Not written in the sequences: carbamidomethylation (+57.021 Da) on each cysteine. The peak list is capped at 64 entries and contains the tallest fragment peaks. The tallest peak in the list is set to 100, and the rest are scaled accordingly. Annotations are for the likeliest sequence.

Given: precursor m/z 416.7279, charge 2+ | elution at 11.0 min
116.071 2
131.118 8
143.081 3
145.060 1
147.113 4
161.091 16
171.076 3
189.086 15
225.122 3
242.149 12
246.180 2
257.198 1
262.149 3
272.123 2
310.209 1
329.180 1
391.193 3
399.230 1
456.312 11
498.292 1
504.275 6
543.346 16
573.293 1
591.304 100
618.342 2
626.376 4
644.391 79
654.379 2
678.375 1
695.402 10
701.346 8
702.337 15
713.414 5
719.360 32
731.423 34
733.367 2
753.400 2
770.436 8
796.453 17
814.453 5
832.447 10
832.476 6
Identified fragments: [(591.304, "y5"), (719.360, "y6"), (702.337, "y6-NH3"), (242.149, "b2"), (832.447, "p"), (701.346, "y6-H2O"), (504.275, "y4"), (262.149, "y2"), (391.193, "y3"), (225.122, "b2-NH3"), (329.180, "b3"), (573.293, "y5-H2O")]
Proposed peptide: IQSLESR
Confidence: 0.99
Mods: none; Formula: C34H61N11O13; Theoretical neutral mass: 831.4450 Da; Precursor mass error: -4.5 ppm; Share of listed intensity explained: 42%; Measured neutral mass: 831.441 Da; Residues whose order the peaks leave open: S6-R7

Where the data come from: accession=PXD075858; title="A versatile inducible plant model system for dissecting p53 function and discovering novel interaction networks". Sample organism: Arabidopsis thaliana. 3-week-old root cultures, 24 h treatment; extraction with Triton buffer; anti-p53 DO-1 IP on Dynabeads; on-bead trypsin digestion; TripleTOF 6600 LC-MS. The sample: genotype: XVE:p53 transgenic (inducible human p53); material: root culture; time: 24 h; medium: liquid Gamborg B5; extract: anti-p53 immunoprecipitation. Proteins were cut into peptides with trypsin. The mass spectrometer used for acquisition was TripleTOF 6600.